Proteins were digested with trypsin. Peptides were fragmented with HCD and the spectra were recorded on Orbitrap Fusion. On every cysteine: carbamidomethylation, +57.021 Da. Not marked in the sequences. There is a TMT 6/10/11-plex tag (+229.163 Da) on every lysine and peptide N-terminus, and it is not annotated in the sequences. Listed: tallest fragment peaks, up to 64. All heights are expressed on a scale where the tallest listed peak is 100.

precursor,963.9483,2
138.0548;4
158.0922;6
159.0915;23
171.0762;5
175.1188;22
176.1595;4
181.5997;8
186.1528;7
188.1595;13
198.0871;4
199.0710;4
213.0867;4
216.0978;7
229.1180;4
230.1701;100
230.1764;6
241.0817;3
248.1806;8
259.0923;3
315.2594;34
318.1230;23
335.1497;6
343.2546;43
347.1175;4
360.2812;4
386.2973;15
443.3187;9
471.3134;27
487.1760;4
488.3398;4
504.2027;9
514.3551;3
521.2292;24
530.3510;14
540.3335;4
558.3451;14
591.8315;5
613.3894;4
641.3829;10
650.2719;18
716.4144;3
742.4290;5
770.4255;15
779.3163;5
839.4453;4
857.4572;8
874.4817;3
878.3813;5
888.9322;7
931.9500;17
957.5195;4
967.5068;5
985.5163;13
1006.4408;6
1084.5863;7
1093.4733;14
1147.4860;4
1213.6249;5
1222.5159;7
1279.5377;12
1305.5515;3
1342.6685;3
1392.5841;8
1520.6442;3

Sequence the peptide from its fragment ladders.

The precursor ion (m/z 963.9483, charge 2+) has a neutral mass of 1925.882 Da.

y-ion series, C-terminus onward, starting at 19.018 (water plus a proton):
y1 175.1188: +156.1010 = R
y2 335.1497: +160.0309 = C(+57.02)
y3 521.2292: +186.0795 = W
y4 650.2719: +129.0427 = E
y5 779.3163: +129.0444 = E
y6 878.3813: +99.0650 = V
y7 1006.4408: +128.0595 = Q
y8 1093.4733: +87.0325 = S
y9 1222.5159: +129.0426 = E
From the last y ion up to MH+: 704.37 = a gap of unknown composition

The b-ion series, read from the N-terminus, with a start of 1.007 (one proton):
b1 343.2546: +342.2473 = L/I with the terminal +229.16
b2 471.3134: +128.0588 = Q
b3 558.3451: +87.0317 = S

Joining the ladders at b 558.3451 and y 1222.5159: 147.04 = M(+15.99)

LQSM[Oxidation]ESQVEEWCR is the matched peptide, and its calculated mass is 1925.881 Da. The masses do not tell L from I, so that choice is not read from the ladders.

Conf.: very high
Ion assignments: y1 = 175.1188; y2 = 335.1497; y3 = 521.2292; y4 = 650.2719; y5 = 779.3163; y6 = 878.3813; y7 = 1006.4408; y8 = 1093.4733; y9 = 1222.5159; b1 = 343.2546; b2 = 471.3134; b3 = 558.3451; y1-NH3 = 158.0922; y2-NH3 = 318.1230; y3-NH3 = 504.2027; y10-CH4SO = 1305.5515; y11-CH4SO = 1392.5841; y12-CH4SO = 1520.6442; b3-H2O = 540.3335; b4-CH4SO = 641.3829; b5-CH4SO = 770.4255; b6-CH4SO = 857.4572; b7-CH4SO = 985.5163; b8-CH4SO = 1084.5863; b9-CH4SO = 1213.6249; b10-CH4SO = 1342.6685; a1 = 315.2594; a2 = 443.3187; a3 = 530.3510; precursor-CH4SO^2+ = 931.9500; int. QS-H2O = 198.0871; int. QS = 216.0978; int. VE = 229.1180; int. EE-H2O = 241.0817; int. EE = 259.0923; int. WC = 347.1175; imm(W) = 159.0915; whole tag = 230.1701